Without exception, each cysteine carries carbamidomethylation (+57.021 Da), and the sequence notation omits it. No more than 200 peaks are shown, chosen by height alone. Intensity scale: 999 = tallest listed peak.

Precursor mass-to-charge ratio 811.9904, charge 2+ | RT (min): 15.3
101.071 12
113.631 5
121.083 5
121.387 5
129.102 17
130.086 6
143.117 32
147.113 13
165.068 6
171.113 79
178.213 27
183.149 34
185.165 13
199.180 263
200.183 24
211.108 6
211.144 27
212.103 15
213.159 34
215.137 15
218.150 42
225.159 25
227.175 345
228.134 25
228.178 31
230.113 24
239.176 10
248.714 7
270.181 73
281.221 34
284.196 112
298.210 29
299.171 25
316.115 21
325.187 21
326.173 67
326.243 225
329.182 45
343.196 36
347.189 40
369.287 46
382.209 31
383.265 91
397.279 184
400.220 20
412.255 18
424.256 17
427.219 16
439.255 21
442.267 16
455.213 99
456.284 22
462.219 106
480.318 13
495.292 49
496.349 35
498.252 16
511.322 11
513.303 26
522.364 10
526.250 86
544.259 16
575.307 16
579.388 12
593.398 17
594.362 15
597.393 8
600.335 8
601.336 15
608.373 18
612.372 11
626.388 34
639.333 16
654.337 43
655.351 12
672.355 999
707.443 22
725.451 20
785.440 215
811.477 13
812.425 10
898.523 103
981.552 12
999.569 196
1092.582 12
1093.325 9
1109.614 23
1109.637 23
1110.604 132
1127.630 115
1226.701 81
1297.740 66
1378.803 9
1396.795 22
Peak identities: y1 (147.11), y2 (218.15), y3 (347.19), y4 (462.22), y5 (575.31), y6 (672.36), y7 (785.44), y8 (898.52), y9 (999.57), y10 (1127.63), y11 (1226.70), y12 (1297.74), y13 (1396.80), b2 (227.18), b3 (326.24), b4 (397.28), b5 (496.35), b7 (725.45), y1-H2O (129.10), y1-NH3 (130.09), y3-H2O (329.18), y6-H2O (654.34), y9-H2O (981.55), y10-H2O (1109.61), y10-NH3 (1110.60), y13-H2O (1378.80), b7-H2O (707.44), a2 (199.18), a4 (369.29), int(VA-CO) (143.12), int(VA) (171.11), int(IP-CO) (183.15), int(IV-CO) (185.17), int(IP) (211.14), int(QT-H2O) (212.10), int(IV) (213.16), int(TL) (215.14), int(VQ) (228.13), int(QT) (230.11), int(VAV) (270.18), int(IVA) (284.20), int(AVQ) (299.17), int(DEA) (316.12), int(QTL-H2O) (325.19), int(PID) (326.17), int(QTL) (343.20), int(IVAV) (383.27), int(AVQT) (400.22), int(IPID) (439.26), int(VQTL) (442.27), int(PIDE) (455.21), int(QTLI) (456.28), int(PIDEA) (526.25), Imm-Q (101.07), a2 M+1 (200.18), b2 M+1 (228.18)
Sequence: LIVAVQTLIPIDEAK
Probability: 0.99
Molecular formula: C75H131N17O22
Monoisotopic mass: 1621.9655 Da
Intensity explained: 88%
Backbone bonds with an ion: 13 of 14
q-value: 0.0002
Precursor neutral mass: 1621.966 Da

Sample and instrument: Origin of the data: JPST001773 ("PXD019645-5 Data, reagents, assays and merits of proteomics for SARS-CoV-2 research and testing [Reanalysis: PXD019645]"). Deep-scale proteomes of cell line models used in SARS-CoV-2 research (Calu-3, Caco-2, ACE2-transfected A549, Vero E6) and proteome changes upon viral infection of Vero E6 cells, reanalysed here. The proteins had been digested by trypsin. The spectra were recorded on Orbitrap Fusion Lumos.